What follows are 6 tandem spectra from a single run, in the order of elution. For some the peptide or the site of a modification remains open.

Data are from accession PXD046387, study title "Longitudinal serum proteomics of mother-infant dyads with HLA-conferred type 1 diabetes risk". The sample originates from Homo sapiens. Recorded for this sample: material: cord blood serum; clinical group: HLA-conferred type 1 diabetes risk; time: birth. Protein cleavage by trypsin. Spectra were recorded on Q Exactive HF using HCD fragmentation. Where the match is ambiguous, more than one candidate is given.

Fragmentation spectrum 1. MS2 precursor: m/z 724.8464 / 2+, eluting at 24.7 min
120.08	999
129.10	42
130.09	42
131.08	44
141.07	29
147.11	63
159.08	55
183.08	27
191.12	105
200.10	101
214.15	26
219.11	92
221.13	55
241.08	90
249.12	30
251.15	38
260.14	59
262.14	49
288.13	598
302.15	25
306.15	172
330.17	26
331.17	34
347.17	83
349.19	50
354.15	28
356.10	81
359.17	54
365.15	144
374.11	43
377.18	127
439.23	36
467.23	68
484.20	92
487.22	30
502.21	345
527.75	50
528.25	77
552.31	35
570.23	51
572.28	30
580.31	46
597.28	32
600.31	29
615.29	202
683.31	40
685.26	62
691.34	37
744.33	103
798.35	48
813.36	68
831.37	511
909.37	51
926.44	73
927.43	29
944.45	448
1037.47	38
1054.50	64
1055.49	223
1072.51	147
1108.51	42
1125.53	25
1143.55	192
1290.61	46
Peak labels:
y1: 147.11
y2: 262.14
y3: 365.15
y4: 502.21
y5: 615.29
y6: 744.33
y7: 831.37
y8: 944.45
y9: 1072.51
y10: 1143.55
y10^2: 572.28
y11: 1290.61
b2: 159.08
b3: 306.15
b4: 377.18
y1-H2O: 129.10
y1-NH3: 130.09
y4-H2O: 484.20
y5-H2O: 597.28
y7-H2O: 813.36
y8-H2O: 926.44
y8-NH3: 927.43
y9-H2O: 1054.50
y9-NH3: 1055.49
y9-H2O^2: 527.75
y9-NH3^2: 528.25
y10-H2O: 1125.53
b2-H2O: 141.07
b3-H2O: 288.13
b4-H2O: 359.17
b6-H2O: 600.31
a2: 131.08
a4: 349.19
internal FA-CO: 191.12
internal AQ: 200.10
internal FA: 219.11
internal TF-CO: 221.13
internal HC: 241.08
internal TF: 249.12
internal LH: 251.15
internal LSE: 330.17
internal FAQ: 347.17
internal HCD: 356.10
internal SELH: 467.23
F immonium: 120.08
Peptide call: GTFAQLSELHCDK (confidence 99%)
Error: +1.2 ppm

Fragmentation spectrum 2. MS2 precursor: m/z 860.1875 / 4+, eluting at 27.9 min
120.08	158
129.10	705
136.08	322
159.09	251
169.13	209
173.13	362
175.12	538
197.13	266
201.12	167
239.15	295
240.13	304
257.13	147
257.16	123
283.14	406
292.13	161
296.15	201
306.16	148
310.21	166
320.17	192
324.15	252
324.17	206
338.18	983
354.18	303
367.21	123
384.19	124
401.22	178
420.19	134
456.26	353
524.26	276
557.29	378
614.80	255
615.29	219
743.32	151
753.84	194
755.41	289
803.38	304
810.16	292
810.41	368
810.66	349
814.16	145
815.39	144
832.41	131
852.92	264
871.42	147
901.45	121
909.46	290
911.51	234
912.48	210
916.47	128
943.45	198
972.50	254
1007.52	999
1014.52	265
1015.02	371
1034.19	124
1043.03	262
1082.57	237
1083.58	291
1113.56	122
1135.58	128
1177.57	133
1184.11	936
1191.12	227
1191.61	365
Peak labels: no assignments
Peptide call: unknown

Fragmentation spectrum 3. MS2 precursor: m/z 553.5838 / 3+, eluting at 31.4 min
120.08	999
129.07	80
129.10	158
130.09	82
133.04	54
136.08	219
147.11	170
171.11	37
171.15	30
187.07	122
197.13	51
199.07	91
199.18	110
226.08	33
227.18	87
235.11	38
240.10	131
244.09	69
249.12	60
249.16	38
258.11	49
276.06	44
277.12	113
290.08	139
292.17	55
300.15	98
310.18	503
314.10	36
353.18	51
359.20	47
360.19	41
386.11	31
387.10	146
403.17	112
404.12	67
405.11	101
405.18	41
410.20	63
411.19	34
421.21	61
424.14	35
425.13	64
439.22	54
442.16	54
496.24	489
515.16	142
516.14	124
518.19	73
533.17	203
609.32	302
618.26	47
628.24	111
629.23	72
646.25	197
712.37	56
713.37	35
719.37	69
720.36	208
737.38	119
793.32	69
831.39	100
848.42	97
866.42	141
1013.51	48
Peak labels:
y1: 147.11
y2: 310.18
y3: 439.22
y4: 496.24
y5: 609.32
y6: 737.38
y7: 866.42
b2: 244.09
b3: 404.12
b4: 533.17
b5: 646.25
b6: 793.32
y1-H2O: 129.10
y1-NH3: 130.09
y2-H2O: 292.17
y3-H2O: 421.21
y6-H2O: 719.37
y6-NH3: 720.36
y6-H2O^2: 360.19
y7-H2O: 848.42
b2-H2O: 226.08
b3-H2O: 386.11
b3-NH3: 387.10
b4-H2O: 515.16
b4-NH3: 516.14
b5-H2O: 628.24
a5: 618.26
internal LG: 171.11
internal GE: 187.07
internal EQ-H2O: 240.10
internal FE-CO: 249.12
internal EQ: 258.11
internal N[Deamidated]C[Carbamidomethyl]: 276.06
internal FE: 277.12
internal C[Carbamidomethyl]E: 290.08
internal LGE: 300.15
internal C[Carbamidomethyl]EL: 403.17
internal N[Deamidated]C[Carbamidomethyl]E: 405.11
internal FEQ: 405.18
internal N[Deamidated]C[Carbamidomethyl]EL: 518.19
F immonium: 120.08
C(cam) immonium: 133.04
Y immonium: 136.08
Peptide call: QN[Deamidated]C[Carbamidomethyl]ELFEQLGEYK (confidence 98%)
Error: +0.1 ppm

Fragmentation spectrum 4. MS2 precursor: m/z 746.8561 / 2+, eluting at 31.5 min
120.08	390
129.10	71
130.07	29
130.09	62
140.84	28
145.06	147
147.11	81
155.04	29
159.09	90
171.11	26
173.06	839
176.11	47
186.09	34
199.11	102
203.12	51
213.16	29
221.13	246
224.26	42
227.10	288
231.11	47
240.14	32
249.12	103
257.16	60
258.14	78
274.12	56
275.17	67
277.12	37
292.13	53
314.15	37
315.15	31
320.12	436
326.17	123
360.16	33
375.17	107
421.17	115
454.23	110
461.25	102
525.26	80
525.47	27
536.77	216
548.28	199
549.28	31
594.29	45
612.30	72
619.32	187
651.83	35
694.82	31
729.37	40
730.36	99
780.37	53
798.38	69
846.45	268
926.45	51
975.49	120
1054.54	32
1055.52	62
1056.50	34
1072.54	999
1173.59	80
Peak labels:
y1: 147.11
y2: 275.17
y3: 461.25
y4: 548.28
y5: 619.32
y7: 846.45
y8: 975.49
y9: 1072.54
y9^2: 536.77
y10: 1173.59
b1: 173.06
b2: 320.12
b3: 421.17
y1-H2O: 129.10
y1-NH3: 130.09
y2-H2O: 257.16
y2-NH3: 258.14
y6-H2O: 729.37
y6-NH3: 730.36
y9-NH3: 1055.52
y11-H2O^2: 651.83
a1: 145.06
a2: 292.13
internal TP-CO: 171.11
internal TP: 199.11
internal FT-CO: 221.13
internal PE: 227.10
internal FT-H2O: 231.11
internal FT: 249.12
internal SW: 274.12
internal WQ: 315.15
internal PEV: 326.17
internal PEVQ: 454.23
internal PEVQAS: 612.30
F immonium: 120.08
W immonium: 159.09
Peptide call: [Carbamyl]-EFTPEVQASWQK (confidence 90%)
Error: -1.2 ppm

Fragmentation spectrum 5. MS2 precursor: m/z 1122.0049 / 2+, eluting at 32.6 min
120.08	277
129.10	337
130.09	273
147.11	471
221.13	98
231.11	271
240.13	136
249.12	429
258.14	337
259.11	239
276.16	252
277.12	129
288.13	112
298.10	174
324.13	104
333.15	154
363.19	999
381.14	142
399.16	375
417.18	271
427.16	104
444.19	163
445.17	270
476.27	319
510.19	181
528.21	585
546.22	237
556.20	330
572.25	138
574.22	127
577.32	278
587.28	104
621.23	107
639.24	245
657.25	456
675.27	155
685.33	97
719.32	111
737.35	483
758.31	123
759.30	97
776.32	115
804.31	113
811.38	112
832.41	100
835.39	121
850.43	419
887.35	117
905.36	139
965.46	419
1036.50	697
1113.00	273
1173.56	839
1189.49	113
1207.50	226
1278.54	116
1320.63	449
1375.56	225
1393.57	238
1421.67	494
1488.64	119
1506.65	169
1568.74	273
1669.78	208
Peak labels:
y1: 147.11
y2: 276.16
y3: 363.19
y4: 476.27
y5: 577.32
y6: 737.35
y7: 850.43
y8: 965.46
y9: 1036.50
y10: 1173.56
y10^2: 587.28
y11: 1320.63
y12: 1421.67
y13: 1568.74
y14: 1669.78
y14^2: 835.39
b2: 277.12
b4: 445.17
b5: 574.22
b6: 675.27
b10: 1207.50
b11: 1278.54
b12: 1393.57
b13: 1506.65
y1-H2O: 129.10
y1-NH3: 130.09
y2-H2O: 258.14
b2-H2O: 259.11
b4-H2O: 427.16
b5-H2O: 556.20
b6-H2O: 657.25
b7-H2O: 804.31
b8-H2O: 905.36
b10-H2O: 1189.49
b12-H2O: 1375.56
b13-H2O: 1488.64
a2: 249.12
a4: 417.18
a5: 546.22
precursor-H2O^2: 1113.00
internal N[Ammonia-loss]AE: 298.10
internal HAD: 324.13
F immonium: 120.08
Peptide call: EFN[Ammonia-loss]AETFTFHADIC[Carbamidomethyl]TLSEK (confidence 70%) or something unlisted (confidence 30%)

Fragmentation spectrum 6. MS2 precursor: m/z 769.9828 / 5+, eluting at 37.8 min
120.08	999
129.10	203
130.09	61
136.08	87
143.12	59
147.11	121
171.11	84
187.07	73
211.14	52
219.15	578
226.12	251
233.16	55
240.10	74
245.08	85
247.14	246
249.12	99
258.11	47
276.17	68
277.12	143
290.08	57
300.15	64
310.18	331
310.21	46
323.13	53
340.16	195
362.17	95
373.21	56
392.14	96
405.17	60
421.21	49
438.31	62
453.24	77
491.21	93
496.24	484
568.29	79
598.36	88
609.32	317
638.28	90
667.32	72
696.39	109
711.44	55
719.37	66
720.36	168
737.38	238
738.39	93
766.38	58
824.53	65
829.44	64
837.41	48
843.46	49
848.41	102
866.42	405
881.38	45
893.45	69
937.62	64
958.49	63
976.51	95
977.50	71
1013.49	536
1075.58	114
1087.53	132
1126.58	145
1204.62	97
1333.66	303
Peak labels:
y1: 147.11
y2: 310.18
y4: 496.24
y5: 609.32
y6: 737.38
y7: 866.42
y8: 1013.49
y9: 1126.58
y16^2: 1087.53
b2: 247.14
b3: 362.17
b4: 491.21
b5: 638.28
b6: 766.38
b8: 976.51
b9: 1075.58
b10: 1204.62
b11: 1333.66
b15^2: 893.45
y1-H2O: 129.10
y1-NH3: 130.09
y3-H2O: 421.21
y6-H2O: 719.37
y6-NH3: 720.36
y7-H2O: 848.41
a2: 219.15
internal LG-CO: 143.12
internal LG: 171.11
internal GE: 187.07
internal PL: 211.14
internal PQ: 226.12
internal EQ-H2O: 240.10
internal DE: 245.08
internal EF-CO: 249.12
internal EQ: 258.11
internal FK: 276.17
internal EF: 277.12
internal C[Carbamidomethyl]E: 290.08
internal LGE: 300.15
internal PLV: 310.21
internal PQN: 340.16
internal FDE: 392.14
internal FEQ: 405.17
internal KPLV: 438.31
internal PQNL: 453.24
F immonium: 120.08
Y immonium: 136.08
Peptide call: VFDEFKPLVEEPQNLIK[Hex]QNC[Carbamidomethyl]ELFEQLGEYK (confidence 85%) or something unlisted (confidence 15%)
Error: +0.5 ppm